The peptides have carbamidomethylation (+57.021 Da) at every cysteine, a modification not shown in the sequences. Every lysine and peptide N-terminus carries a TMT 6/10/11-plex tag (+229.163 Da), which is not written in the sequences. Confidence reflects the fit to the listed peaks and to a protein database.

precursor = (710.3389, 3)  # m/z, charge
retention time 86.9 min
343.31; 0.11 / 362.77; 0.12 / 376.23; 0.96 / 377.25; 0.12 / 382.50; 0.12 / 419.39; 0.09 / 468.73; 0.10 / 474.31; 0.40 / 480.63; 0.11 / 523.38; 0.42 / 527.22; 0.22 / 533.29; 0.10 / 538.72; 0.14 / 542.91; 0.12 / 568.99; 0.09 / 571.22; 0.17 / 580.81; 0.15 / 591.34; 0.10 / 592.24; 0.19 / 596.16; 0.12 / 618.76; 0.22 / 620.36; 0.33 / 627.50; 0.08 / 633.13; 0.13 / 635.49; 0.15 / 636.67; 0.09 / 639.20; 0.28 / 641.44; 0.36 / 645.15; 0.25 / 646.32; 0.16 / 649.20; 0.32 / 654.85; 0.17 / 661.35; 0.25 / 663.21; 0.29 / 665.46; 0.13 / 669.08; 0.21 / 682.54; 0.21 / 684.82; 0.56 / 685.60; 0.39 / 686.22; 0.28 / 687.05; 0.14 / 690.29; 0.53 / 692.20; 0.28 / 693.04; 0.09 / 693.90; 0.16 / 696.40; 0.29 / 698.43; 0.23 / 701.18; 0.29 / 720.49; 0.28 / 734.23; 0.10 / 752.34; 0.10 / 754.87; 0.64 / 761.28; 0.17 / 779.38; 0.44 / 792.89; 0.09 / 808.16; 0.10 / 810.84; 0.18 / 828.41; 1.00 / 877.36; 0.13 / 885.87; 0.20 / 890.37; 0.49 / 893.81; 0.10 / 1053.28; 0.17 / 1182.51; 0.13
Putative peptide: LPSS[Phospho]PVYEDAAS[Phospho]FK, 75% or LPS[Phospho]SPVYEDAAS[Phospho]FK, 25%
Assigned peaks for the first candidate:
376.23	y1
523.38	y2
690.29	y3
761.28	y4
474.31	y6^2+
538.72	y7^2+
620.36	y8^2+
893.81	y13^2+
343.31	b1
890.37	b6
1182.51	b8
649.20	b9^2+
684.82	b10^2+
720.49	b11^2+
877.36	b13^2+
571.22	y8-98^2+
542.91	b8-98^2+
754.87	b12-98^2+
828.41	b13-98^2+
527.22	b3 or b7^2+
592.24	y3-98 or b8^2+
377.25	y1 M+1

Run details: Species of origin: Homo sapiens. Sample conditions: strain: HEK293T; material: cells; extract: phosphopeptide enrichment (Fe-NTA); fraction: 5. Cleaved with trypsin. The fragmentation method was CID, and the measurements were made on Orbitrap Fusion Lumos. Low-resolution MS/MS; allow 0.5 m/z on fragment masses.